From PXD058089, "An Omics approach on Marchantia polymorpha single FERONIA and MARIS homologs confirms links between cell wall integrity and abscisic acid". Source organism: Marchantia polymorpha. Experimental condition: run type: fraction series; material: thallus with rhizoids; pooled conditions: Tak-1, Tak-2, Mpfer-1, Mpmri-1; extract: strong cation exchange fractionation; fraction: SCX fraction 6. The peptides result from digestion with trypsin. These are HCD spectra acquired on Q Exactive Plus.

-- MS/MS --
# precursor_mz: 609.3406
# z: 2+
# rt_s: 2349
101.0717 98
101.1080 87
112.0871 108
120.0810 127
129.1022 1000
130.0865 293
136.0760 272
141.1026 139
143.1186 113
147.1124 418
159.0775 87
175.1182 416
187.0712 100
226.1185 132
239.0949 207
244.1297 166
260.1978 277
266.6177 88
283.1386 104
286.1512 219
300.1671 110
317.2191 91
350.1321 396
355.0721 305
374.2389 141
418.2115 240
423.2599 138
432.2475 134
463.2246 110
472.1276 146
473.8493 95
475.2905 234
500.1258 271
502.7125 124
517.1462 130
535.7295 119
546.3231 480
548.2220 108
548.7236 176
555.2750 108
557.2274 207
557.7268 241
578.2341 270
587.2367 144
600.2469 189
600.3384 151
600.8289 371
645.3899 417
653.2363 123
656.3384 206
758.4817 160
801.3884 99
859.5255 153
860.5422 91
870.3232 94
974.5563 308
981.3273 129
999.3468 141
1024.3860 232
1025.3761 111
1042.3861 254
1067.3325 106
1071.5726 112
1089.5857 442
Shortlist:
  KDDTLVATGGLK (99%)
Modified residues: none
Molecular formula: C52H92N14O19
Calculated mass: 1216.6663 Da
Precursor error: +0.3 ppm
Explained intensity: 43%
Stretches of unproven order: none
Matched peaks: 147.1124 (y1), 260.1978 (y2), 317.2191 (y3), 374.2389 (y4), 475.2905 (y5), 546.3231 (y6), 645.3899 (y7), 758.4817 (y8), 859.5255 (y9), 974.5563 (y10), 1089.5857 (y11), 244.1297 (b2), 1071.5726 (b11), 129.1022 (y1-H2O), 130.0865 (y1-NH3), 226.1185 (b2-H2O), 555.2750 (b5-H2O), 101.1080 (a1), 600.3384 (p-H2O++), 600.8289 (p-NH3++)